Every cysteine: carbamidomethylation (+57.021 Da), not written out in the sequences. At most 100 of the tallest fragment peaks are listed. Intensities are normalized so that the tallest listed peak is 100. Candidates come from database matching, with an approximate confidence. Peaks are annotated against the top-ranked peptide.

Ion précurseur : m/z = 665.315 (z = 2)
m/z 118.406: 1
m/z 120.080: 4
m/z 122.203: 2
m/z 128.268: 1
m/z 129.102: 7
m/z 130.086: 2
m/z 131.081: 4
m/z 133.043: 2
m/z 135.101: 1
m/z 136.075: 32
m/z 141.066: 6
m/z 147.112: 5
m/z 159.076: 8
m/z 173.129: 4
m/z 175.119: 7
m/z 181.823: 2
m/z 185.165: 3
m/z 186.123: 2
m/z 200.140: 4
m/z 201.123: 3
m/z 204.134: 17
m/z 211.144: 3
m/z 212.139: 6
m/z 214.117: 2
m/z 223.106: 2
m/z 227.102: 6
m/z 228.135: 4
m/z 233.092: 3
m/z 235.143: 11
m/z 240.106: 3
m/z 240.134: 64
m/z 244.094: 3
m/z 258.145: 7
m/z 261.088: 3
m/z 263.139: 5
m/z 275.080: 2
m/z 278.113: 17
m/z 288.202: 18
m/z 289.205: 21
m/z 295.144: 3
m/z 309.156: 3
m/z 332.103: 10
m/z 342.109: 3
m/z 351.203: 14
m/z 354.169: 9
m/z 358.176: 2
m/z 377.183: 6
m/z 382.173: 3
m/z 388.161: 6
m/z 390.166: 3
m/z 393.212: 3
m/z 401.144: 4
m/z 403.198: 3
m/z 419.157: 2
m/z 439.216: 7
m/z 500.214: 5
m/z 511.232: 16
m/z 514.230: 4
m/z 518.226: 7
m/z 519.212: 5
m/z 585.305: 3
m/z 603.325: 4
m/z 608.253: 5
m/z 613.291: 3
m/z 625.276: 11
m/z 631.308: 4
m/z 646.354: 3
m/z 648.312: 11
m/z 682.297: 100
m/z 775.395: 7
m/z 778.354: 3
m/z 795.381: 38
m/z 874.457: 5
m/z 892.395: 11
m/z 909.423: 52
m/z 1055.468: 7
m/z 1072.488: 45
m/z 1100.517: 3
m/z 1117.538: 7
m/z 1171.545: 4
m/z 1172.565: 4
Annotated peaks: y1 +K (147.11); y2 +G (204.13); y3 +F (351.20); y4 +C (511.23); y5 +N (625.28); y6 +G (682.30); y7 +I (795.38); y8 +N (909.42); y9 +Y (1072.49); y10 +V (1171.55); b2 +GT (159.08); b3 +V (258.15); y1-18 (129.10); y1-17 (130.09); y2-18 (186.12); y5-17 (608.25); y7-17 (778.35); y8-17 (892.40); y9-17 (1055.47); b2-18 (141.07); b3-18 (240.13); b4-18 (403.20); b5-17 (518.23); b6-17 (631.31); a2 (131.08); internal-TV-28 (173.13); internal-NI-28 (200.14); internal-TV (201.12); internal-NI (228.14); internal-VY-28 (235.14); internal-VY (263.14); internal-NC (275.08); internal-YN (278.11); internal-GNC (332.10); internal-VYN (377.18); F immonium (120.08); C(cam) immonium (133.04); Y immonium (136.08)
Candidate: GTVYNIGNCFGK
Probability: 99%
Modifications: only the fixed ones
Elemental formula: C58H88N16O18S
Monoisotopic mass: 1328.6183 Da
Backbone bonds with an ion: 10 of 11
From protein: Retinoid isomerohydrolase (RPE65, Q16518)
Position in protein: 187-198
Species: Homo sapiens
Precursor neutral mass: 1328.615 Da
Cleavage: one end was not made by the enzyme
Order not fixed by the main ion series: G1-T2

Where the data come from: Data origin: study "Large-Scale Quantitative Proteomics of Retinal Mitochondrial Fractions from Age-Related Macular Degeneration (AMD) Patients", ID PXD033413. Source organism: Homo sapiens. Label-free quantitative proteomics of organelle (mitochondria)-enriched fractions of retinal pigment epithelium from human donor eyes, comparing donors without AMD (Minnesota Grading System stage 1) with donors with early AMD (stage 2). The aim is to find dysregulation of the RPE mitochondrial proteome during the transition from healthy aging to early AMD. The sample: material: retinal pigment epithelium, organelle-enriched fraction; clinical group: no AMD (Minnesota Grading System stage 1). Digestion enzyme: trypsin. Source instrument: Orbitrap Fusion Lumos.